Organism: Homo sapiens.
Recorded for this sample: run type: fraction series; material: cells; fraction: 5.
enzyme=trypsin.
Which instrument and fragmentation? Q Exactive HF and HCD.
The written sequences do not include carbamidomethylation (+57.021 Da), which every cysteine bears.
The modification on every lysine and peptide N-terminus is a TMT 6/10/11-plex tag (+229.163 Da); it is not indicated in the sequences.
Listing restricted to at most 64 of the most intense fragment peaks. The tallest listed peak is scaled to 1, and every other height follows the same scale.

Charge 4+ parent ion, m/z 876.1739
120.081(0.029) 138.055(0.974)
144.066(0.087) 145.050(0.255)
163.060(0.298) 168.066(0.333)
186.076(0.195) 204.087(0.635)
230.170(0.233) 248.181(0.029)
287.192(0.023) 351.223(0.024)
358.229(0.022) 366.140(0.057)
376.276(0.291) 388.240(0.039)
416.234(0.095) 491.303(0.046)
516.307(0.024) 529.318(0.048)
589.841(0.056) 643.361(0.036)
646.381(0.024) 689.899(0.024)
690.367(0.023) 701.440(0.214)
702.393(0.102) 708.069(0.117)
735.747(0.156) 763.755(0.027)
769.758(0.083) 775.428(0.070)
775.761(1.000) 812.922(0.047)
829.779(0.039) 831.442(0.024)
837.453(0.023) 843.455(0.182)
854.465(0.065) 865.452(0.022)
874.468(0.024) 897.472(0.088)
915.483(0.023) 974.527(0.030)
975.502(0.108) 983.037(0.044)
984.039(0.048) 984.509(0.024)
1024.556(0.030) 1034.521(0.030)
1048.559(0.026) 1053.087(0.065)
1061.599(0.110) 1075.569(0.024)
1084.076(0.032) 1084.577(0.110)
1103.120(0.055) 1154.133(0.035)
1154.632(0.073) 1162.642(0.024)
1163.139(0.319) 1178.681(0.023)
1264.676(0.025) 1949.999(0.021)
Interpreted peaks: y1 +K 376.276; y2 +D 491.303; y4 +PI 701.440; y4++ 351.223; y7++ +SSR 516.307; y8 +F 1178.681; y8++ 589.841; y9++ +I 646.381; y10++ +S 689.899; b1 +G 287.192; b2 +E 416.234; b3 +L 529.318; b4 +N 643.361; b6 +TS 831.442; b14-NH3++ 865.452; a2 388.240; HexNAc fragment oxonium 138.055; HexNAc fragment oxonium 144.066; HexNAc-2H2O oxonium 168.066; HexNAc-H2O oxonium 186.076; HexNAc oxonium 204.087; HexHexNAc oxonium 366.140; Y0+++ 708.069; Y1+++ 775.761; Y2+++ 843.455; Y3+++ 897.472; Y0++ 1061.599; Y1++ 1163.139; Y2++ 1264.676; immonium F 120.081; intact tag 230.170
Sequences that fit:
* GELN(HexNAc2Hex6)TSIFSSRPIDK at M+1, 90%
Mods: an N-glycan of composition HexNAc2Hex6 on N4
Chemical formula: C140[13C]8H244N24[15N]2O69
Backbone bonds with an ion: 11 of 14
Source protein: Prenylcysteine oxidase 1 (PCYOX1, Q9UHG3)
Species: Homo sapiens
Residues the ladder does not order: S9-R11, P12-I13